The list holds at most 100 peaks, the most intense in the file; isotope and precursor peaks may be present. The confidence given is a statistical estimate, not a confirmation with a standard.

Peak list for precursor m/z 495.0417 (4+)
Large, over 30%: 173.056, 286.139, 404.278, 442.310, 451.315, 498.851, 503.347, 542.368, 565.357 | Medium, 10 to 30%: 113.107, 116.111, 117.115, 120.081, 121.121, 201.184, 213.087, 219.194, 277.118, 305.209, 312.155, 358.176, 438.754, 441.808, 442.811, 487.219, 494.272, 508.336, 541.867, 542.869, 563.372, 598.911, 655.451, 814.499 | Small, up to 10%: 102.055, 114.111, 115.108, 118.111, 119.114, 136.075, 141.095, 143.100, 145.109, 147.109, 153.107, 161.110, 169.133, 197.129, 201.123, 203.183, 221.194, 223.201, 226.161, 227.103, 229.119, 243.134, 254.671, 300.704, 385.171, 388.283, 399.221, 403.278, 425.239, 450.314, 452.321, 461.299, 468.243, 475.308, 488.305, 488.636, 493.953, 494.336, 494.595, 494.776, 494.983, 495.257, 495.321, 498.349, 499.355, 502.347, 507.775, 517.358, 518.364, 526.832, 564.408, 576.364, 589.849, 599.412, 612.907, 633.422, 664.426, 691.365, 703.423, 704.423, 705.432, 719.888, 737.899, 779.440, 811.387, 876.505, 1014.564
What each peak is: 451.315 = y1 +K(itraq8), 226.161 = y1^2, 508.336 = y2 +G, 254.671 = y2^2, 565.357 = y3 +G, 664.426 = y4 +V, 779.440 = y5 +D, 876.505 = y6 +P, 438.754 = y6^2, 737.899 = y12^2, 404.278 = b1 +(itraq8)-V, 503.347 = b2 +V, 814.499 = b5 +PVD, 312.155 = internal-PVD, 425.239 = internal-PVDL, 305.209 = whole tag, 113.107 = reporter, 114.111 = reporter, 115.108 = reporter, 116.111 = reporter, 117.115 = reporter, 118.111 = reporter, 119.114 = reporter, 121.121 = reporter, 452.321 = y1 isotope
Assignment: (itraq8)-VVPVDLSSPDVGGK(itraq8)
Assignment confidence: 99%
Mods: an iTRAQ 8-plex tag on the N-terminus and an iTRAQ 8-plex tag on K14; Error: -1.3 ppm; Share of listed intensity explained: 33%; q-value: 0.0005; Protein: Uncharacterized protein (PHATRDRAFT_45623, B7FYB2); Species: Phaeodactylum tricornutum

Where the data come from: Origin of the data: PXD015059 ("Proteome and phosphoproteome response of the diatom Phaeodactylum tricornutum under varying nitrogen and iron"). This one is from Phaeodactylum tricornutum. The diatom Phaeodactylum tricornutum was grown under varying iron levels over a diel cycle, or under short-term nitrogen changes with different nitrogen sources. The proteome and phosphoproteome were profiled with iTRAQ labelling to find phosphorylation changes tied to nutrient status. Conditions of this sample: material: cells. The protein sample was treated with trypsin for digestion. The peptides were measured on LTQ Orbitrap Velos.